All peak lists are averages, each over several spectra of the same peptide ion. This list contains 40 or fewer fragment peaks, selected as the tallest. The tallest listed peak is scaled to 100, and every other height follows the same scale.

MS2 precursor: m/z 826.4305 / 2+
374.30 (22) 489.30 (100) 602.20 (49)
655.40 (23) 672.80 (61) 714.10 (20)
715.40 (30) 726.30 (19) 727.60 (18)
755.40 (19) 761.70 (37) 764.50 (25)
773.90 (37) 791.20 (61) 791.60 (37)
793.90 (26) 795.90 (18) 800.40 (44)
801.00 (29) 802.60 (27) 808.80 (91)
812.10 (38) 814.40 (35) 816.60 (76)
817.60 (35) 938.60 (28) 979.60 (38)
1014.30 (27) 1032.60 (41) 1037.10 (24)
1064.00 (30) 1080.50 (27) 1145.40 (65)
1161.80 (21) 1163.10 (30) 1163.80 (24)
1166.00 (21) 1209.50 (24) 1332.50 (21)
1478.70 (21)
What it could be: {"ESLLETYTLLDAQR": 0.99}
Mods: none
Monoisotopic mass: 1650.8465 Da
Cleavages seen: 8 of 13
Taxon: Schizosaccharomyces pombe
Order not fixed by the main ion series: E1-L4, A12-R14
Fragment assignments:
374.30 (22)[y3] 489.30 (100)[y4] 602.20 (49)[y5]
655.40 (23)[b6-H2O] 672.80 (61)[unassigned] 714.10 (20)[unassigned]
715.40 (30)[y6] 726.30 (19)[unassigned] 727.60 (18)[unassigned]
755.40 (19)[unassigned] 761.70 (37)[unassigned] 764.50 (25)[unassigned]
773.90 (37)[unassigned] 791.20 (61)[unassigned] 791.60 (37)[unassigned]
793.90 (26)[unassigned] 795.90 (18)[unassigned] 800.40 (44)[unassigned]
801.00 (29)[unassigned] 802.60 (27)[unassigned] 808.80 (91)[unassigned]
812.10 (38)[unassigned] 814.40 (35)[unassigned] 816.60 (76)[y7]
817.60 (35)[unassigned] 938.60 (28)[unassigned] 979.60 (38)[y8]
1014.30 (27)[unassigned] 1032.60 (41)[b9-H2O] 1037.10 (24)[unassigned]
1064.00 (30)[unassigned] 1080.50 (27)[y9] 1145.40 (65)[unassigned]
1161.80 (21)[unassigned] 1163.10 (30)[unassigned] 1163.80 (24)[b10]
1166.00 (21)[unassigned] 1209.50 (24)[y10] 1332.50 (21)[unassigned]
1478.70 (21)[unassigned]

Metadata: Taxon: Schizosaccharomyces pombe. Fragmentation was carried out by CID. Fragment tolerance: 0.5 m/z.